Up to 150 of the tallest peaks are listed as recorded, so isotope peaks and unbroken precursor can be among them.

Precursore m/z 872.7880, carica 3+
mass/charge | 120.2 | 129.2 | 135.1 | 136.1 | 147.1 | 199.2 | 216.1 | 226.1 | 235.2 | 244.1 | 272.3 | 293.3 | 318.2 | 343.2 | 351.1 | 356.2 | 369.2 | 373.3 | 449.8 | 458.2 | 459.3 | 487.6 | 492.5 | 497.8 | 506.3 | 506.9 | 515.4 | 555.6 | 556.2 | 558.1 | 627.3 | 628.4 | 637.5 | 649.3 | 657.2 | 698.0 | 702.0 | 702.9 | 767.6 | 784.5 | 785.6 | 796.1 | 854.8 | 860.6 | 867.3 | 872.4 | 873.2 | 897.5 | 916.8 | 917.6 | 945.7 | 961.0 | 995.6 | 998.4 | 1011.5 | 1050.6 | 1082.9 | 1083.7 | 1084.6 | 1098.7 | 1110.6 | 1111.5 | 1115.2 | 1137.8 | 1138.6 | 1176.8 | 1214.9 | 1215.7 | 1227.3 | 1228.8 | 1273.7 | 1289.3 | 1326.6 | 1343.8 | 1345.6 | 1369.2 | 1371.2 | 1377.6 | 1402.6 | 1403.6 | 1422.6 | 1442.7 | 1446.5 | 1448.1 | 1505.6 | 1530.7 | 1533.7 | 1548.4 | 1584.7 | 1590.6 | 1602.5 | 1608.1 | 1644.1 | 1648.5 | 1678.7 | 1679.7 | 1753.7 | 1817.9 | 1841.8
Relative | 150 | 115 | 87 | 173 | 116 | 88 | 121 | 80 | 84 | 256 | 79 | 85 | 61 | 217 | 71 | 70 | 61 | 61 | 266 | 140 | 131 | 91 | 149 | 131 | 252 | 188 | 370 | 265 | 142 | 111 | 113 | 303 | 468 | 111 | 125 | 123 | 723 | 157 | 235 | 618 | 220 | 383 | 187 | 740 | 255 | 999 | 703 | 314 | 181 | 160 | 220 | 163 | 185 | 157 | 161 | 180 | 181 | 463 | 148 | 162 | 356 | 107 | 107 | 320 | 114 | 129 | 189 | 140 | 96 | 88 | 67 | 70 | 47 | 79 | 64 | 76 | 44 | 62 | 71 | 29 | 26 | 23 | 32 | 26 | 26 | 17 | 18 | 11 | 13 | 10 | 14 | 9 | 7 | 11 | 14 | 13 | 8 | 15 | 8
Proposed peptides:
#1 NEVFHRDIVYEMGELGVLGPTIK - 99%
Molecular formula: C118H186N30O35S; Calculated mass: 2615.3418 Da; Mass error: +0.2 ppm; Share of listed intensity explained: 52%; Backbone bonds with an ion: 17 of 22; Source protein: Glutaryl-CoA dehydrogenase, mitochondrial (Gcdh, Q60759); Organism: Mus musculus; Precursor neutral mass: 2615.342 Da
Explained peaks: 147.1 = y(1) +K; 458.2 = y(4) +PTI; 515.4 = y(5) +G; 628.4 = y(6) +L; 784.5 = y(8) +GV; 897.5 = y(9) +L; 1083.7 = y(11) +GE; 1214.9 = y(12) +M; 1343.8 = y(13) +E; 995.6 = y(18)++; 1137.8 = y(20)++ +FH; 244.1 = b(2) +NE; 343.2 = b(3) +V; 627.3 = b(5) +FH; 449.8 = b(7)++ +RD; 1011.5 = b(8) +I; 506.3 = b(8)++; 1110.6 = b(9) +V; 1273.7 = b(10) +Y; 637.5 = b(10)++; 1402.6 = b(11) +E; 702.0 = b(11)++; 1533.7 = b(12) +M; 767.6 = b(12)++; 796.1 = b(13)++ +G; 945.7 = b(16)++ +ELG; 129.2 = y(1)-H2O; 1326.6 = y(13)-NH3; 226.1 = b(2)-H2O; 216.1 = a(2); 120.2 = imm. F; 136.1 = imm. Y; 785.6 = y(8) isotope; 1084.6 = y(11) isotope; 1111.5 = b(9) isotope; 1215.7 = y(12) isotope; 1403.6 = b(11) isotope

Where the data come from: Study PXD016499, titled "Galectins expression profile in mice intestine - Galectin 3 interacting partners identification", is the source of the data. This sample is of Mus musculus origin. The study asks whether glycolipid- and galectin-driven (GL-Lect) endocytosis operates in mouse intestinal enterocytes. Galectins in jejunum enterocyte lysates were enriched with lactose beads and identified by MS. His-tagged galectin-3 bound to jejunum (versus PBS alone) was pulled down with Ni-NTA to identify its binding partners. Sample conditions: strain: C57BL/6; material: jejunum enterocytes. Proteins were proteolysed with trypsin. Fragmentation method: HCD. Low-resolution MS/MS; allow 0.5 m/z on fragment masses.